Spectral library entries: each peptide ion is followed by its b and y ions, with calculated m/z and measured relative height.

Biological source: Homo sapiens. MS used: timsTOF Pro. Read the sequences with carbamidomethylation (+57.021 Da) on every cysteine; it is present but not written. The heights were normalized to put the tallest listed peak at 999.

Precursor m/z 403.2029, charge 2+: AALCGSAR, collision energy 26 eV
<peaks>
333.188   412 = y3
390.210   507 = y4
550.240   999 = y5
663.324   619 = y6
734.361   666 = y7
</peaks>

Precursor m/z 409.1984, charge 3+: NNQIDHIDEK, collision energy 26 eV
<peaks>
229.093   786 = b2
276.155   602 = y2
321.166   838 = y5^2
357.152   595 = b3
378.680   779 = y6^2
391.182   654 = y3
418.206   999 = b7^2
504.266   632 = y4
641.325   624 = y5
756.352   735 = y6
</peaks>

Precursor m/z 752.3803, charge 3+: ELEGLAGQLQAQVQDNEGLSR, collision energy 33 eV
<peaks>
459.717   705 = y8^2
613.319   666 = b6
675.342   356 = y6
729.371   558 = y13^2
790.369   743 = y7
798.399   333 = b8
911.483   627 = b9
918.428   759 = y8
942.482   743 = y18^2
1017.496   999 = y9
1039.542   542 = b10
1145.555   163 = y10
1216.592   318 = y11
1238.638   573 = b12
</peaks>

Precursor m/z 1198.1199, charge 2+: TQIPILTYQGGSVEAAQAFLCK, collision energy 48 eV
<peaks>
553.334   999 = b5
567.296   768 = y4
666.419   615 = b6
767.466   336 = b7
837.429   826 = y7
908.466   490 = y8
930.529   663 = b8
1037.508   471 = y9
1058.588   471 = b9
1337.652   701 = y13
1358.731   557 = b13
1628.774   106 = y15
</peaks>

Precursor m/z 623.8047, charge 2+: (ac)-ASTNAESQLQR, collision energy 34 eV
<peaks>
416.262   284 = y3
487.215   870 = b5
544.320   561 = y4
631.352   329 = y5
760.395   522 = y6
831.432   632 = y7
945.475   999 = y8
1046.522   58 = y9
</peaks>

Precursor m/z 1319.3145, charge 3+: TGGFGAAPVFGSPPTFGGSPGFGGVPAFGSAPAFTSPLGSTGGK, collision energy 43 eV
<peaks>
491.225   339 = b6
562.262   623 = b7
610.320   999 = y13^2
716.394   632 = y8
758.383   980 = b9
791.399   816 = y17^2
1049.505   660 = b12
1132.571   724 = y25^2
1219.632   871 = y13
</peaks>